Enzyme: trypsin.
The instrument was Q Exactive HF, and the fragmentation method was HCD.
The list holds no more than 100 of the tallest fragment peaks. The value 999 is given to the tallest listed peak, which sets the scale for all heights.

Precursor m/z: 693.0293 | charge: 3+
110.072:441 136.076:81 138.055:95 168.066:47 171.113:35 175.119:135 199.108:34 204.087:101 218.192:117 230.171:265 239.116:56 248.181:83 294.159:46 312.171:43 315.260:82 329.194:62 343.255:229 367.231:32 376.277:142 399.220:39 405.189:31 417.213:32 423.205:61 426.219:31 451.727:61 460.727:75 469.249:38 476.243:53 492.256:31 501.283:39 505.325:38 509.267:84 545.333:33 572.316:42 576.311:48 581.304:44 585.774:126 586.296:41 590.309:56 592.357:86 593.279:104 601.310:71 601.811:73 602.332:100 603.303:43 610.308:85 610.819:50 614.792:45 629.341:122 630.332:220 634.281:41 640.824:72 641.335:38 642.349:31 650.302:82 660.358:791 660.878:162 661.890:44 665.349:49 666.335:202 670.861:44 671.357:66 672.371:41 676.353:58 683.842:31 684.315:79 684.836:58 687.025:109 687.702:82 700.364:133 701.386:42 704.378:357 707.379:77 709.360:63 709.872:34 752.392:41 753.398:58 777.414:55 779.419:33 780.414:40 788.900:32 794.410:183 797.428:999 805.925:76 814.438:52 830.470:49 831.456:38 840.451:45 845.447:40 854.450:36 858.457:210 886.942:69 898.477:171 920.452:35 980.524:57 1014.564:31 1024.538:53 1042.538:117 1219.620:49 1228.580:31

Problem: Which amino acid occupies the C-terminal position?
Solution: Arginine (R).

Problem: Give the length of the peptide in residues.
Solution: Length: 18 residues.

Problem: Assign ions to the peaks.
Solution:
797.428,y9
660.358,b3
110.072,imm. H
230.171,tag ion
343.255,b1
858.457,b5
898.477,y10
175.119,y1
700.364,y8
629.341,y7
1042.538,b7
687.025,precursor-18(3+)
610.308,y13(2+)
509.267,y11-18(2+)
315.260,a1
601.811,y13-17(2+)
640.824,b9(2+)
601.310,y13-18(2+)
709.360,y15(2+)
329.194,y3
239.116,internal HT
590.309,b8(2+)
1024.538,b7-18
1219.620,y13
840.451,b5-18
581.304,b8-18(2+)
312.171,y3-17
572.316,y6
780.414,y9-17
399.220,y9(2+)
501.283,y5
171.113,internal PT-28
199.108,internal PT
545.333,b2
779.419,y9-18
788.900,b13(2+)
642.349,b3-18

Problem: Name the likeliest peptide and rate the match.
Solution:
- [TMT6plex]-IW[Oxidation]DPTPSHTPAGAATPGR (0.90)

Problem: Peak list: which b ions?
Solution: b1, b2, b3, b5, b7, b8, b9 and b13.